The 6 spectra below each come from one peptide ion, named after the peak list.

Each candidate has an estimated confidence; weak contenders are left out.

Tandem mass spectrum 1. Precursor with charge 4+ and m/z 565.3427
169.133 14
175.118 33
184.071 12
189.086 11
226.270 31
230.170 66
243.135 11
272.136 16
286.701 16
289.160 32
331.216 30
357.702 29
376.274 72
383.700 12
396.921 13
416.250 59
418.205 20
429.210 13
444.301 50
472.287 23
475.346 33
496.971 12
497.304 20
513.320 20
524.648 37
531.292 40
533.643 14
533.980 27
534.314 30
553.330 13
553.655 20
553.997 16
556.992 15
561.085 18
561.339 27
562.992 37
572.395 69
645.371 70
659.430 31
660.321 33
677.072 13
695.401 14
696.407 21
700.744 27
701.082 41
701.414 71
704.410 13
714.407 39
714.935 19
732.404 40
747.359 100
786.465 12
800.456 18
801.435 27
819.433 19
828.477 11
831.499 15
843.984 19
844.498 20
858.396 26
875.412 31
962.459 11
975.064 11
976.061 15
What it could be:
- (+229.16)-K(+229.16)EDK(+229.16)PEGQSPVK(+229.16)	high
Assigned peaks:
169.133 14 ?
175.118 33 ?
184.071 12 ?
189.086 11 ?
226.270 31 ?
230.170 66 intact tag
243.135 11 ?
272.136 16 ?
286.701 16 y3++
289.160 32 ?
331.216 30 ?
357.702 29 ?
376.274 72 y1+
383.700 12 ?
396.921 13 b4+++
416.250 59 b3++
418.205 20 ?
429.210 13 ?
444.301 50 ?
472.287 23 b6+++
475.346 33 y2+
496.971 12 ?
497.304 20 ?
513.320 20 ?
524.648 37 ?
531.292 40 ?
533.643 14 ?
533.980 27 b8+++
534.314 30 b8+++ isotope
553.330 13 ?
553.655 20 ?
553.997 16 ?
556.992 15 ?
561.085 18 parent-NH3++++
561.339 27 parent-NH3++++ isotope
562.992 37 b9+++
572.395 69 y3+
645.371 70 ?
659.430 31 y4+
660.321 33 ?
677.072 13 ?
695.401 14 ?
696.407 21 ?
700.744 27 ?
701.082 41 ?
701.414 71 ?
704.410 13 ?
714.407 39 ?
714.935 19 ?
732.404 40 ?
747.359 100 ?
786.465 12 ?
800.456 18 b8++
801.435 27 ?
819.433 19 ?
828.477 11 ?
831.499 15 b3+
843.984 19 b9++
844.498 20 y6+
858.396 26 ?
875.412 31 ?
962.459 11 ?
975.064 11 ?
976.061 15 ?

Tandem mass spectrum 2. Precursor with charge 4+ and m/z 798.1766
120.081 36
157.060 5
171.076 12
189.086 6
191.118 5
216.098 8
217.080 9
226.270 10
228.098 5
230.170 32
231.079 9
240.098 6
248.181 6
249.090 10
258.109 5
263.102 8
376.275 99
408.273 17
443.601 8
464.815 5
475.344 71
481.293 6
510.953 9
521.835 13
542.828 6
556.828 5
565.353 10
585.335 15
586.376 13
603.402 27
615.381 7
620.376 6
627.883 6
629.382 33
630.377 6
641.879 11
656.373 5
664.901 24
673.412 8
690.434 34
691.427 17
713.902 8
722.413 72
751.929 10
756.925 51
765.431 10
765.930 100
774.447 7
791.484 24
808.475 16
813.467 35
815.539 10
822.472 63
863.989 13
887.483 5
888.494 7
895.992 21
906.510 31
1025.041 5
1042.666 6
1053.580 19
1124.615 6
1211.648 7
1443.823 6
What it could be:
- (+229.16)-LK(+229.16)DLNSQADSLM(+15.99)TSSAFDTSQVK(+229.16)	high
Assigned peaks:
120.081 36 immonium F
157.060 5 ?
171.076 12 internal TS-H2O
189.086 6 internal TS
191.118 5 ?
216.098 8 internal SQ
217.080 9 internal DT
226.270 10 ?
228.098 5 ?
230.170 32 intact tag
231.079 9 internal M(+15.99)T-H2O
240.098 6 ?
248.181 6 ?
249.090 10 internal M(+15.99)T
258.109 5 ?
263.102 8 internal FD
376.275 99 y1+
408.273 17 b3++
443.601 8 ?
464.815 5 b4++
475.344 71 y2+
481.293 6 ?
510.953 9 ?
521.835 13 b5++
542.828 6 ?
556.828 5 ?
565.353 10 b6++
585.335 15 ?
586.376 13 y3-NH3+
603.402 27 y3+
615.381 7 ?
620.376 6 b7-H2O++
627.883 6 ?
629.382 33 b7++
630.377 6 ?
641.879 11 ?
656.373 5 ?
664.901 24 b8++
673.412 8 y4-NH3+
690.434 34 y4+
691.427 17 ?
713.902 8 b9-NH3++
722.413 72 b9++
751.929 10 ?
756.925 51 b10-H2O++
765.431 10 ?
765.930 100 b10++
774.447 7 ?
791.484 24 y5+
808.475 16 ?
813.467 35 b11-H2O++
815.539 10 b3+
822.472 63 b11++
863.989 13 ?
887.483 5 b12-NH3++
888.494 7 y6-H2O+
895.992 21 b12++
906.510 31 y6+
1025.041 5 b15-NH3++
1042.666 6 b5+
1053.580 19 y7+
1124.615 6 y8+
1211.648 7 y9+
1443.823 6 b9+

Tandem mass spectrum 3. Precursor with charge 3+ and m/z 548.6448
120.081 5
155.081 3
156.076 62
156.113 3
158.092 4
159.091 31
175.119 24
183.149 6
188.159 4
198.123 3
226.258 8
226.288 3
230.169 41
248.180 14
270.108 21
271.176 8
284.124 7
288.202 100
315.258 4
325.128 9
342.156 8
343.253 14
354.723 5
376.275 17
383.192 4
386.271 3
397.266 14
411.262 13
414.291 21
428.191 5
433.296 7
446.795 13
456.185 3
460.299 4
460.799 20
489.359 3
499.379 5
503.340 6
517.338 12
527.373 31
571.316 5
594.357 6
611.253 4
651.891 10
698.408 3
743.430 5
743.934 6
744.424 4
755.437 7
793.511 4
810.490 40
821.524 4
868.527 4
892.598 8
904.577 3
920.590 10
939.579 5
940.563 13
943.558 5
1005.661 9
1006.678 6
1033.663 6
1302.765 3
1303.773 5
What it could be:
- (+229.16)-RPAGPLVLPGDWH	high
Assigned peaks:
120.081 5 ?
155.081 3 ?
156.076 62 y1+
156.113 3 ?
158.092 4 ?
159.091 31 immonium W
175.119 24 ?
183.149 6 ?
188.159 4 ?
198.123 3 ?
226.258 8 ?
226.288 3 ?
230.169 41 intact tag
248.180 14 ?
270.108 21 internal PGD
271.176 8 ?
284.124 7 ?
288.202 100 ?
315.258 4 ?
325.128 9 ?
342.156 8 y2+
343.253 14 ?
354.723 5 b5++
376.275 17 ?
383.192 4 internal LPGD
386.271 3 b1+
397.266 14 ?
411.262 13 b6++
414.291 21 ?
428.191 5 ?
433.296 7 ?
446.795 13 ?
456.185 3 internal PGDW
460.299 4 ?
460.799 20 b7++
489.359 3 ?
499.379 5 ?
503.340 6 ?
517.338 12 b8++
527.373 31 ?
571.316 5 ?
594.357 6 b4-NH3+
611.253 4 y5+
651.891 10 b11++
698.408 3 ?
743.430 5 ?
743.934 6 ?
744.424 4 ?
755.437 7 ?
793.511 4 ?
810.490 40 ?
821.524 4 b6+
868.527 4 ?
892.598 8 ?
904.577 3 ?
920.590 10 b7+
939.579 5 ?
940.563 13 ?
943.558 5 ?
1005.661 9 ?
1006.678 6 ?
1033.663 6 b8+
1302.765 3 b11+
1303.773 5 b11+ isotope

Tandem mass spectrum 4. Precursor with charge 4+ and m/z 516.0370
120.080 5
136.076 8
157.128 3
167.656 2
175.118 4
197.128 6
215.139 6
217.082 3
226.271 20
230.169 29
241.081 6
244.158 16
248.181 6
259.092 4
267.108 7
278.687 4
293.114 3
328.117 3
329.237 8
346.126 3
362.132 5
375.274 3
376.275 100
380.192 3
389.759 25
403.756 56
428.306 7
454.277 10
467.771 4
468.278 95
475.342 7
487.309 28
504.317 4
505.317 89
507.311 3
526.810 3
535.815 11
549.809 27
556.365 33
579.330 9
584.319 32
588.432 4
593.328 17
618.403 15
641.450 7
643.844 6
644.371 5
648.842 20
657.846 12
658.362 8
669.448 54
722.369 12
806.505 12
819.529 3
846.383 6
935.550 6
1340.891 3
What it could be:
- (+229.16)-VVQLHEYSEELEK(+229.16)	high
Assigned peaks:
120.080 5 ?
136.076 8 immonium Y
157.128 3 ?
167.656 2 ?
175.118 4 ?
197.128 6 ?
215.139 6 ?
217.082 3 internal SE
226.271 20 ?
230.169 29 intact tag
241.081 6 internal EE-H2O
244.158 16 y2-H2O++
248.181 6 ?
259.092 4 internal EE
267.108 7 internal HE
278.687 4 ?
293.114 3 internal EY
328.117 3 ?
329.237 8 b1+
346.126 3 internal SEE
362.132 5 ?
375.274 3 ?
376.275 100 y1+
380.192 3 internal LHE
389.759 25 ?
403.756 56 b5++
428.306 7 b2+
454.277 10 ?
467.771 4 ?
468.278 95 b6++
475.342 7 ?
487.309 28 y2-H2O+
504.317 4 ?
505.317 89 y2+
507.311 3 ?
526.810 3 ?
535.815 11 ?
549.809 27 b7++
556.365 33 b3+
579.330 9 ?
584.319 32 b8-H2O++
588.432 4 ?
593.328 17 b8++
618.403 15 y3+
641.450 7 a4+
643.844 6 ?
644.371 5 ?
648.842 20 b9-H2O++
657.846 12 b9++
658.362 8 ?
669.448 54 b4+
722.369 12 b10++
806.505 12 b5+
819.529 3 ?
846.383 6 ?
935.550 6 b6+
1340.891 3 ?

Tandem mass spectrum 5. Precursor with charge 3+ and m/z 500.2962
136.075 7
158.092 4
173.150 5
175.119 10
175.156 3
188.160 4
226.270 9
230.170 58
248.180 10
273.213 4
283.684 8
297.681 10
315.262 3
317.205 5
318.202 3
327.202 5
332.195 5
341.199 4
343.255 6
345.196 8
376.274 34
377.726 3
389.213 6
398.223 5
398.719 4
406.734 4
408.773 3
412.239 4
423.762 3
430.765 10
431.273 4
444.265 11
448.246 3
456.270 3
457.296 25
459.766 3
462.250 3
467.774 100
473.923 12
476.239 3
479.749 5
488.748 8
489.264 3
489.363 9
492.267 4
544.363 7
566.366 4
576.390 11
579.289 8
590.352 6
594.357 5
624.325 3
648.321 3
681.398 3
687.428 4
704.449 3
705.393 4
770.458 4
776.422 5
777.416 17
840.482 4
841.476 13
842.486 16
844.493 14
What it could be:
- (+229.16)-INHSNQSIK(+229.16)	high
Assigned peaks:
136.075 7 ?
158.092 4 ?
173.150 5 ?
175.119 10 ?
175.156 3 ?
188.160 4 ?
226.270 9 ?
230.170 58 intact tag
248.180 10 ?
273.213 4 ?
283.684 8 ?
297.681 10 b3++
315.262 3 a1+
317.205 5 ?
318.202 3 ?
327.202 5 ?
332.195 5 b4-H2O++
341.199 4 b4++
343.255 6 b1+
345.196 8 ?
376.274 34 y1+
377.726 3 ?
389.213 6 b5-H2O++
398.223 5 b5++
398.719 4 ?
406.734 4 ?
408.773 3 ?
412.239 4 ?
423.762 3 ?
430.765 10 ?
431.273 4 ?
444.265 11 y6-H2O++
448.246 3 ?
456.270 3 ?
457.296 25 b2+
459.766 3 ?
462.250 3 b6++
467.774 100 ?
473.923 12 ?
476.239 3 ?
479.749 5 ?
488.748 8 ?
489.264 3 ?
489.363 9 y2+
492.267 4 ?
544.363 7 ?
566.366 4 a3+
576.390 11 y3+
579.289 8 ?
590.352 6 ?
594.357 5 b3+
624.325 3 ?
648.321 3 ?
681.398 3 b4+
687.428 4 y4-NH3+
704.449 3 y4+
705.393 4 ?
770.458 4 ?
776.422 5 ?
777.416 17 b5-H2O+
840.482 4 ?
841.476 13 ?
842.486 16 ?
844.493 14 ?

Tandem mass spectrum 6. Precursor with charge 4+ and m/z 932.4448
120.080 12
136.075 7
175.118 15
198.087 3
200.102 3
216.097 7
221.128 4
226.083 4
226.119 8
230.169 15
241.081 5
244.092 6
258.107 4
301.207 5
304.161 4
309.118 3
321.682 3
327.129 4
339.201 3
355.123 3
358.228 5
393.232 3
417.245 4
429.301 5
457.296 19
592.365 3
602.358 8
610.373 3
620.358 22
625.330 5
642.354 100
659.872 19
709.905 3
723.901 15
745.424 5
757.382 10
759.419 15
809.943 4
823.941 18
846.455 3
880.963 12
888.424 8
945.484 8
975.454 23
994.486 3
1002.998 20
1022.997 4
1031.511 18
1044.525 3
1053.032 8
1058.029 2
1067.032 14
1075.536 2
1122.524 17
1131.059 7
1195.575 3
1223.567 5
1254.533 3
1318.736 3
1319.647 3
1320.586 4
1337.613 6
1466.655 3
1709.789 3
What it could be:
- (+229.16)-AGVYPEK(+229.16)DQAENEDGAQENTFSMDPQLER	high
Assigned peaks:
120.080 12 immonium F
136.075 7 immonium Y
175.118 15 y1+
198.087 3 internal NT-H2O
200.102 3 internal QA
216.097 7 internal NT
221.128 4 ?
226.083 4 ?
226.119 8 internal PQ
230.169 15 intact tag
241.081 5 ?
244.092 6 internal DQ
258.107 4 internal QE
301.207 5 b1+
304.161 4 y2+
309.118 3 ?
321.682 3 y5++
327.129 4 ?
339.201 3 internal PQL
355.123 3 ?
358.228 5 b2+
393.232 3 ?
417.245 4 y3+
429.301 5 a3+
457.296 19 b3+
592.365 3 a4+
602.358 8 b7++
610.373 3 ?
620.358 22 b4+
625.330 5 y5-NH3+
642.354 100 y5+
659.872 19 b8++
709.905 3 ?
723.901 15 b9++
745.424 5 ?
757.382 10 y6+
759.419 15 b10++
809.943 4 ?
823.941 18 b11++
846.455 3 b6+
880.963 12 b12++
888.424 8 y7+
945.484 8 b13++
975.454 23 y8+
994.486 3 b14-NH3++
1002.998 20 b14++
1022.997 4 b15-NH3++
1031.511 18 b15++
1044.525 3 ?
1053.032 8 ?
1058.029 2 b16-H2O++
1067.032 14 b16++
1075.536 2 ?
1122.524 17 y9+
1131.059 7 b17++
1195.575 3 b18++
1223.567 5 y10+
1254.533 3 ?
1318.736 3 b8+
1319.647 3 ?
1320.586 4 y11-NH3+
1337.613 6 y11+
1466.655 3 y12+
1709.789 3 ?

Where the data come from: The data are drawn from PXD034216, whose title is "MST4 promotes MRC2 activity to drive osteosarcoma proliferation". Origin (species): Homo sapiens. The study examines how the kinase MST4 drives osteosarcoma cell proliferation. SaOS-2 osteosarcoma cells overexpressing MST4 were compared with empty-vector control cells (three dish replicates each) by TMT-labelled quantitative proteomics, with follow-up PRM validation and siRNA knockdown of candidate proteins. Enzyme: trypsin. Acquisition: HCD on Orbitrap Fusion.